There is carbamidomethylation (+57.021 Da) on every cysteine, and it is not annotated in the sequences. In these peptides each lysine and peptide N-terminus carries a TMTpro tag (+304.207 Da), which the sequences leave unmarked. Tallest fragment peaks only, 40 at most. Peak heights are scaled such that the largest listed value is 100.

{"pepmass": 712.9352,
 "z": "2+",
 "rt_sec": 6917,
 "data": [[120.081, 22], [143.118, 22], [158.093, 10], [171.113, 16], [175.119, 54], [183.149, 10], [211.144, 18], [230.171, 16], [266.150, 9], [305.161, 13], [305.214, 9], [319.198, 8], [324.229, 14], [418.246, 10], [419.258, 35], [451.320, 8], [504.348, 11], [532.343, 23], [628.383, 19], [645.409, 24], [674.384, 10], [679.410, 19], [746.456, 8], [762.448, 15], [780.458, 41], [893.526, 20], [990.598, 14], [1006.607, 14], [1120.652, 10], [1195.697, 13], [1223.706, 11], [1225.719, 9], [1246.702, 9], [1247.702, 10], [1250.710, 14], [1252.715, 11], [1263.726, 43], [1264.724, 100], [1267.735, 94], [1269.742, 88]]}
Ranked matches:
1. NIFTPLLFR | near certain
PTMs: only the fixed ones; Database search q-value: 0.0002; Protein match: Transmembrane protein 161B (TMEM161B, Q8NDZ6); Location: 448-456; Protein's organism: Homo sapiens; Order not fixed by the main ion series: P5-L6, L7-F8
Fragment ions: 175.119 [y1] | 645.409 [y5] | 746.456 [y6] | 893.526 [y7] | 1006.607 [y8] | 419.258 [b1] | 532.343 [b2] | 679.410 [b3] | 780.458 [b4] | 990.598 [b6] | 158.093 [y1-17] | 305.161 [y2-17] | 418.246 [y3-17] | 628.383 [y5-17] | 762.448 [b4-18] | 504.348 [a2] | 324.229 [internal PLL] | 120.081 [imm. F] | 305.214 [tag ion]

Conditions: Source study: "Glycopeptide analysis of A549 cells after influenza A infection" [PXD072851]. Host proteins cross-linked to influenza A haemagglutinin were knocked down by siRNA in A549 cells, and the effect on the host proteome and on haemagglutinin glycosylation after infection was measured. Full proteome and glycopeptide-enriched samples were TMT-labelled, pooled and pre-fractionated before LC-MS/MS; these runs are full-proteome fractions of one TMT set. Cells lysed in strong lysis buffer, trypsin digestion, TMT labelling, glycopeptide enrichment with phenylboronic acid beads (glyco proteome), off-line pre-fractionation, nano-LC-MS/MS on Orbitrap (Q Exactive Plus / Exploris 480). Peptides were generated by digestion with trypsin. Dissociation method: HCD.